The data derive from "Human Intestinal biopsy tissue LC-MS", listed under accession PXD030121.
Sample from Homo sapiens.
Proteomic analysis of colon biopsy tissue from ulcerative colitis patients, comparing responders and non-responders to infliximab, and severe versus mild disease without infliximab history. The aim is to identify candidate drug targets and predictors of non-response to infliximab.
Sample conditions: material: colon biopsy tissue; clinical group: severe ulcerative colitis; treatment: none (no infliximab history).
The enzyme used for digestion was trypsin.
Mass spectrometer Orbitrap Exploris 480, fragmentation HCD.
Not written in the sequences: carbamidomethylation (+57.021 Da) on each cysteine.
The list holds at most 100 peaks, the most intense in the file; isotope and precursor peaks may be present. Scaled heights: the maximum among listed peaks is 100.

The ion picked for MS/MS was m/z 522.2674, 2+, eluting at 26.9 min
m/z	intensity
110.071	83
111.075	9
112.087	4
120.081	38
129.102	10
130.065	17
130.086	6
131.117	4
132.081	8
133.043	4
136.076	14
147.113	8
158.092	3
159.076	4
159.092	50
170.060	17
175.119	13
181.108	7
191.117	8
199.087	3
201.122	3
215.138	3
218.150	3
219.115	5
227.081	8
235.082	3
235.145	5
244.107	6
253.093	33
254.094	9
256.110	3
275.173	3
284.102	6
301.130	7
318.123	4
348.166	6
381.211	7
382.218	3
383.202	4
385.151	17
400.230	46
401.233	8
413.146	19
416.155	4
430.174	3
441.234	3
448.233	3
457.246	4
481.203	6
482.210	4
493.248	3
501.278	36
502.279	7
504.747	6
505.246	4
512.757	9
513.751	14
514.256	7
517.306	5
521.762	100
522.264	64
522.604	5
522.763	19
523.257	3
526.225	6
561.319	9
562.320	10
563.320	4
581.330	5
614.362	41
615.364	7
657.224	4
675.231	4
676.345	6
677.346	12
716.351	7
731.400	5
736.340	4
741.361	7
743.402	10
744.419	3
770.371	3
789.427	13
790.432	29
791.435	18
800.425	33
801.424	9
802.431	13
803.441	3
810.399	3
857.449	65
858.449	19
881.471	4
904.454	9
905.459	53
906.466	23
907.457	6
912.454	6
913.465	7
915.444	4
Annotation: 175.12 = y(1), 400.23 = y(4), 501.28 = y(5), 614.36 = y(6), 743.40 = y(7), 800.43 = y(8), 857.45 = y(9), 244.11 = b(2), 301.13 = b(3), 430.17 = b(4), 741.36 = b(7), 158.09 = y(1)-17, 382.22 = y(4)-18, 383.20 = y(4)-17, 513.75 = precursor-17(2+), 522.26 = precursor(2+), 441.23 = int ELTP, 112.09 = imm. R-17, 159.09 = imm. W, 401.23 = y(4) iso1, 502.28 = y(5) iso1, 514.26 = precursor-17(2+) iso1, 522.76 = precursor(2+) iso1, 615.36 = y(6) iso1, 801.42 = y(8) iso1, 858.45 = y(9) iso1
Candidate peptides: {"WGGELTPAGR": "high"}
Modified residues: none | Formula: C46H70N14O14 | Theoretical neutral mass: 1042.5196 Da | Intensity explained: 38% | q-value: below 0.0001 | Neutral mass: 1042.520 Da | Residues whose order the peaks leave open: A8-G9
Further peaks fit a co-eluting peptide: HDLDLICR [z=2] - 253.09 = b(2), 448.23 = y(3), 481.20 = b(4), 561.32 = y(4), 676.35 = y(5), 789.43 = y(6), 904.45 = y(7)